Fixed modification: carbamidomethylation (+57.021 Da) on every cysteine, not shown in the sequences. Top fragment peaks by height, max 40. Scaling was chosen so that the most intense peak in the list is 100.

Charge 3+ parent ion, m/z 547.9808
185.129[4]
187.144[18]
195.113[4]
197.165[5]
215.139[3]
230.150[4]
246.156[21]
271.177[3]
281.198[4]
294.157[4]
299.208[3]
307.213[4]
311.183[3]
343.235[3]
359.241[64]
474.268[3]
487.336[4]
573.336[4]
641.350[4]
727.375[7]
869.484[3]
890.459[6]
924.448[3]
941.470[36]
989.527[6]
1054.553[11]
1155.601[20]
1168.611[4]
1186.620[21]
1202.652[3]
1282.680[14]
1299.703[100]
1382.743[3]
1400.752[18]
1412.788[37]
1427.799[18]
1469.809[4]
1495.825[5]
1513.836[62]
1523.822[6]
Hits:
- KTIPGRVSTEVDARL [firm]
Molecular formula: C70H124N22O23
Monoisotopic mass: 1640.9210 Da
Explained intensity: 62%
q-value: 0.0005
Organism: Caenorhabditis elegans
Peak labels: y3 = 359.241, y4 = 474.268, y5 = 573.336, y8 = 890.459, y9 = 989.527, y11 = 1202.652, y12 = 1299.703, y13 = 1412.788, y14 = 1513.836, b2 = 230.150, b3 = 343.235, y2-NH3 = 271.177, y12-NH3 = 1282.680, y12-H2O^2 = 641.350, y14-H2O = 1495.825, int(TI-CO) = 187.144, int(TI) = 215.139, int(PGR) = 311.183

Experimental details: The analysed material came from Caenorhabditis elegans. Experimental condition: strain: syp-4::ha(ie29); gfp::cosa-1(meIs8); genotype: HA-tagged SYP-4, GFP-tagged COSA-1; material: meiotic nuclei from germline; time: young adult (48 hours after L1); medium: peptone-enriched nematode growth medium with E. coli OP50; treatment: bait: anti-HA antibody (SYP-4::HA); extract: anti-HA immunoprecipitation, in-gel digestion. Protease: chymotrypsin.